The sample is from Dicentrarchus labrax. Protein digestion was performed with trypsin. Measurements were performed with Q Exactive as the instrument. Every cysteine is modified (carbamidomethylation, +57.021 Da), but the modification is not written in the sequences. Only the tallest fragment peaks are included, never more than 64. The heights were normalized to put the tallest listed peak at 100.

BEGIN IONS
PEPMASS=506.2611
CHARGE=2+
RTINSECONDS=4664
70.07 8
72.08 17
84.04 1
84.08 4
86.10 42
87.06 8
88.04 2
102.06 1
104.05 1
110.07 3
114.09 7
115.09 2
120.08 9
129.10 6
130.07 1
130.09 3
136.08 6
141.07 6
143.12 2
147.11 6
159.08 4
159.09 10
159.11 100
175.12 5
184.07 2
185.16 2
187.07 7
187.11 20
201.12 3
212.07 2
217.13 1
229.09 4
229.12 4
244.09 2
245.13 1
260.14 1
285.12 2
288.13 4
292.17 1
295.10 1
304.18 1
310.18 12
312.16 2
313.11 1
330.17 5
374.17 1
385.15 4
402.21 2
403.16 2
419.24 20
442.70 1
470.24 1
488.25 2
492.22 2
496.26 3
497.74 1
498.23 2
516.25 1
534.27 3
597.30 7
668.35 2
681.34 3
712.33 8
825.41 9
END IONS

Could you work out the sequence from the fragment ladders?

Precursor record: m/z 506.2611 | charge 2+ | neutral mass 1010.508 Da.

y series | from C-terminus | start H2O + H+ (19.018):
y1 147.11: +128.09 = K
y2 310.18: +163.07 = Y
y3 496.26: +186.08 = W
y4 597.30: +101.04 = T
y5 712.33: +115.03 = D
y6 825.41: +113.08 = L/I
Last y ion to whole peptide (MH+): 186.10 = perhaps S + V (order unknown)

That gives (186.10 Da)LDTWYK; these steps do not settle the rest. Any L could be I.

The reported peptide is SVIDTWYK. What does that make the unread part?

SV weighs 186.100, for the gap of 186.10.
Peptide mass: 1010.507 Da (calculated).

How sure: very strong, 99%
Ions assigned: 147.11 is y1+ +K | 310.18 is y2+ +Y | 496.26 is y3+ +W | 597.30 is y4+ +T | 712.33 is y5+ +D | 825.41 is y6+ +I | 187.11 is b2+ +SV | 129.10 is y1-H2O+ | 130.09 is y1-NH3+ | 292.17 is y2-H2O+ | 159.11 is a2+ | 201.12 is int(ID-CO) | 229.12 is int(ID) | 260.14 is int(TW-CO) | 288.13 is int(TW) | 312.16 is int(IDT-H2O) | 330.17 is int(IDT) | 385.15 is int(DTW-H2O) | 403.16 is int(DTW) | 516.25 is int(IDTW) | 72.08 is imm V | 84.08 is imm K-NH3 | 86.10 is imm L/I | 88.04 is imm D | 136.08 is imm Y | 159.09 is imm W